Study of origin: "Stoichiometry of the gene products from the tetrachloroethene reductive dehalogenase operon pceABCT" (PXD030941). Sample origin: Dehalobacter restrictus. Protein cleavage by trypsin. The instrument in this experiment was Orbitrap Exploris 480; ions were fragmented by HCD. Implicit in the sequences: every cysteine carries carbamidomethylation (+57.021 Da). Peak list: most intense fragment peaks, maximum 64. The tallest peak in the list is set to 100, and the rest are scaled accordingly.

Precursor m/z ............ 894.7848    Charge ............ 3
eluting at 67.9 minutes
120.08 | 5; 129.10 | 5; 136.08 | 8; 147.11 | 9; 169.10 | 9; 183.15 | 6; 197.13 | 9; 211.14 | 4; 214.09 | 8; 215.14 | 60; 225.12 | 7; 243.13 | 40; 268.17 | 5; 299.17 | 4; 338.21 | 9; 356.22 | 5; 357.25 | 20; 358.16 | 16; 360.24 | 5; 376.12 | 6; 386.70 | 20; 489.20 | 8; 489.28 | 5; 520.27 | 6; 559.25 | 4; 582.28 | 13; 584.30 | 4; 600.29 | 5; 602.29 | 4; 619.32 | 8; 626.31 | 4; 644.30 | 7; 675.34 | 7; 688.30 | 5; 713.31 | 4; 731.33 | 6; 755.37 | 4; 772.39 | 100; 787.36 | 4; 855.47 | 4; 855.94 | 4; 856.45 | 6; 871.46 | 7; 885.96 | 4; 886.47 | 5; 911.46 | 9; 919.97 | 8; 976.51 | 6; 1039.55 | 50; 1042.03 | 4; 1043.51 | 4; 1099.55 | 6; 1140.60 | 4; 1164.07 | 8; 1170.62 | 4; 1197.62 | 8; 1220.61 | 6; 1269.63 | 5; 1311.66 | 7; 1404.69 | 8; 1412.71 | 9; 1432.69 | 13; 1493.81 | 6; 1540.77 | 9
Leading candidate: EIIEDMIQAVQTNGTPAVPGEEGRK (0.99)
Mods: none | Calculated monoisotopic mass: 2681.3330 Da | Matched intensity: 78% | Backbone bonds with an ion: 20 of 24 | From protein: Gfo/Idh/MocA family oxidoreductase (GQ588_13370, A0A857DLT1) | Protein positions: 298-322
Ion assignments:
ion	m/z
y1-H2O	129.10
y1	147.11
PA internal	169.10
VP internal	197.13
a2	215.14
b2-H2O	225.12
b2	243.13
PAV internal	268.17
QAV internal	299.17
b3-H2O	338.21
b3	356.22
IED internal	358.16
y3	360.24
EDM internal	376.12
y7++	386.70
IEDM internal	489.20
y4	489.28
b5-H2O	582.28
b5	600.29
y6	675.34
b6-H2O	713.31
b6	731.33
y7-NH3	755.37
y7	772.39
y17++	855.94
y17++ isotope	856.45
y8	871.46
y18-NH3++	911.46
y18++	919.97
y19++	976.51
y10	1039.55
y20++	1042.03
b9	1043.51
y21++	1099.55
y11	1140.60
y22++	1164.07
y12	1197.62
y23++	1220.61
y13	1311.66
y14	1412.71
y15	1540.77
Probably co-isolated: ERYGIPFASFTYPIK (2+, m/z 894.97): y3 357.25, b5 619.32, y10 1170.62, b11 1269.63, b12 1432.69